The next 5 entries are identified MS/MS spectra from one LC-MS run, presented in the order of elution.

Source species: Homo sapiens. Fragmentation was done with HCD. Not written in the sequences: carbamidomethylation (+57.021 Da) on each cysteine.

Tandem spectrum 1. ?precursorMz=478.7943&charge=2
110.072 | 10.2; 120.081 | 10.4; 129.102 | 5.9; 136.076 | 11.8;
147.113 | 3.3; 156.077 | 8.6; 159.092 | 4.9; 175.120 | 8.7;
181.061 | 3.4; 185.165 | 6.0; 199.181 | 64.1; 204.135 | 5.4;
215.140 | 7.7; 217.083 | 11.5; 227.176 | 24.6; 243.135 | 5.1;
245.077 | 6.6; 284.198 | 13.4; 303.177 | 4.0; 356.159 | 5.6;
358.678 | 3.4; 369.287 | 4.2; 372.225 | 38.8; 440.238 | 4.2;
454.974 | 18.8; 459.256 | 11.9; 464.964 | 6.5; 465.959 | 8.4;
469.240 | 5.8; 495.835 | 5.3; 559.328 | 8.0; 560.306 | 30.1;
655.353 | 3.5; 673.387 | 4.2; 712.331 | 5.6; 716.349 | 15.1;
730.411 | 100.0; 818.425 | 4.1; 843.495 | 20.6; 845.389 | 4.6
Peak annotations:
730.411	y8
199.181	a2
372.225	y4
560.306	y6
227.176	b2
843.495	y9
284.198	b3
459.256	y5
215.140	internal IT
129.102	y1-H2O
204.135	y2
673.387	y7
147.113	y1
Suggested sequence: ILGITSPAGK (firm, 99%)

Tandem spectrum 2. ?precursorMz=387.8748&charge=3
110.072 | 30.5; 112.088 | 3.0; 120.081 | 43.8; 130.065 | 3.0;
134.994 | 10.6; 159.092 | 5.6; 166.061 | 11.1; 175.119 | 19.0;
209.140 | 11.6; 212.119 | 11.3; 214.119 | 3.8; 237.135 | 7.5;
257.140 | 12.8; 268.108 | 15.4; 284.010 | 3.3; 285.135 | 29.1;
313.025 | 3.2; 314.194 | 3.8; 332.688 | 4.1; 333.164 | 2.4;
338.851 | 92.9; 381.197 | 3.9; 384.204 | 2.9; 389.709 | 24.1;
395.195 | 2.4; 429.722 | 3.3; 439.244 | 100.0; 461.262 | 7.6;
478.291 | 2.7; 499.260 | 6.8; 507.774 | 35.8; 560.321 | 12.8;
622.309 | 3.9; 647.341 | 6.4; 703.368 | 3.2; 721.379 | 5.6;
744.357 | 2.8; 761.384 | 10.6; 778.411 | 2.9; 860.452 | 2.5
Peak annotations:
439.244	y6²⁺
338.851	y7³⁺
120.081	immonium F
507.774	y7²⁺
110.072	immonium H
285.135	b2
389.709	y5²⁺
175.119	y1
257.140	a2
209.140	internal HV-CO
761.384	y5-NH3
461.262	y3-NH3
237.135	internal HV
499.260	y7-NH3²⁺
647.341	y4-NH3
159.092	immonium W
332.688	y4²⁺
381.197	y5-NH3²⁺
314.194	y2-NH3
214.119	internal VN
112.088	immonium R-NH3
384.204	b3
778.411	y5
478.291	y3
860.452	y6-NH3
Suggested sequence: FHVNWFRR (firm, 99%)

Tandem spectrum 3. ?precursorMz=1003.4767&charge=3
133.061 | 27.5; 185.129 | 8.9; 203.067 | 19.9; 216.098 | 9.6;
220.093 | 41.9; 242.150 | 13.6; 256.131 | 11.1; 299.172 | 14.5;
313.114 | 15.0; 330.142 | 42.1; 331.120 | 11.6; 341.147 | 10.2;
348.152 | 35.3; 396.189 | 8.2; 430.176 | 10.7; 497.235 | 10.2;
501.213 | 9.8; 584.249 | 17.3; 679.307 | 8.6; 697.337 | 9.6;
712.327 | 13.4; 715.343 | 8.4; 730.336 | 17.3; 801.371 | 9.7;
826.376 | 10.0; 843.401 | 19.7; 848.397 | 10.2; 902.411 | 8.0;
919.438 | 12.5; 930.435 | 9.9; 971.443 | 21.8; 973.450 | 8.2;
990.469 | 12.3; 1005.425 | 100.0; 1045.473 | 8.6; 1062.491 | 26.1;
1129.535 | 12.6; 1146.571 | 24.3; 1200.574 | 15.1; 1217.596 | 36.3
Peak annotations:
330.142	y3-H2O
220.093	y2
1217.596	b12
348.152	y3
133.061	y1
1062.491	y10
1146.571	b11
203.067	y2-NH3
843.401	b8
1200.574	b12-NH3
299.172	b3
242.150	internal IQ
1129.535	b11-NH3
990.469	b9
256.131	internal PGT
430.176	internal PNAM(+15.99)
341.147	internal NPE
826.376	b8-NH3
501.213	internal PNAM(+15.99)A
216.098	internal TN
185.129	b2
1045.473	y10-NH3
679.307	b7-NH3
973.450	b9-NH3
Suggested sequence: AINPENGFFGVAPGTSATTNPNAM(+15.99)ATIQSN (good, 90%)

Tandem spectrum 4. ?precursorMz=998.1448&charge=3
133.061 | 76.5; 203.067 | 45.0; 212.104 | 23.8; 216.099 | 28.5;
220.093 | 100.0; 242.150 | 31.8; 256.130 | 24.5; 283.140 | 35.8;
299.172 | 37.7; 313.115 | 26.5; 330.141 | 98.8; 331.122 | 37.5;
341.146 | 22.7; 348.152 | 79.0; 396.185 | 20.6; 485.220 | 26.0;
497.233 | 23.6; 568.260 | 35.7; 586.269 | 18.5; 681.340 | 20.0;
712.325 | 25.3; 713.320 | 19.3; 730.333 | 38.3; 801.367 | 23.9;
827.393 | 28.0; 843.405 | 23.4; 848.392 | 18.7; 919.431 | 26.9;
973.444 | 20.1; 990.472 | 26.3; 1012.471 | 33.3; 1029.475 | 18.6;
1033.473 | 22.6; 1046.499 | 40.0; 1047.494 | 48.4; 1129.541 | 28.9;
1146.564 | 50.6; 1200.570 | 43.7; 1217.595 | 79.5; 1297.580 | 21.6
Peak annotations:
220.093	y2
330.141	y3-H2O
1217.595	b12
348.152	y3
133.061	y1
1146.564	b11
1047.494	b10
203.067	y2-NH3
1200.570	b12-NH3
1046.499	y10
299.172	b3
331.122	y3-NH3
283.140	internal PNA
242.150	internal IQ
1129.541	b11-NH3
216.099	internal TN
990.472	b9
485.220	internal PNAMA
256.130	internal PGT
212.104	internal NP
843.405	b8
341.146	internal NPE
973.444	b9-NH3
1029.475	b10-H2O
586.269	internal PNAMAT
Suggested sequence: AINPENGFFGVAPGTSATTNPNAMATIQSN (good, 90%)

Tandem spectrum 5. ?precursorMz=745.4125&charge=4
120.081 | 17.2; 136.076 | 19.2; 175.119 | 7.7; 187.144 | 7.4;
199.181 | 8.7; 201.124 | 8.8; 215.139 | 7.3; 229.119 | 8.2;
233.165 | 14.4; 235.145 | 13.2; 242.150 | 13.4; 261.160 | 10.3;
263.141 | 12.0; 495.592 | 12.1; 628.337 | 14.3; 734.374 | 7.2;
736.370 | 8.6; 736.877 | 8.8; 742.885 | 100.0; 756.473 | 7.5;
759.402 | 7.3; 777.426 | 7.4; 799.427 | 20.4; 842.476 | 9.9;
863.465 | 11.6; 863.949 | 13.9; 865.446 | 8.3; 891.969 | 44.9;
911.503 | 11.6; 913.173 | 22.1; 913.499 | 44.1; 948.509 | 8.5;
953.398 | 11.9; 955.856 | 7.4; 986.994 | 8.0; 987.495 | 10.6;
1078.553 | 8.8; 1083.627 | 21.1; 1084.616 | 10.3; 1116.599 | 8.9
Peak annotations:
742.885	y13²⁺
891.969	y16²⁺
913.173	y25³⁺
1083.627	b10
799.427	y14²⁺
120.081	immonium F
242.150	b2
495.592	y13³⁺
863.465	y15²⁺
201.124	internal LS
948.509	y17²⁺
229.119	internal DL
175.119	y1
187.144	internal TL-CO
955.856	y26³⁺
215.139	internal TL
734.374	y13-NH3²⁺
Suggested sequence: IQTLRVLSGDLGQLPTGIRDFVEHSAR (good, 90%)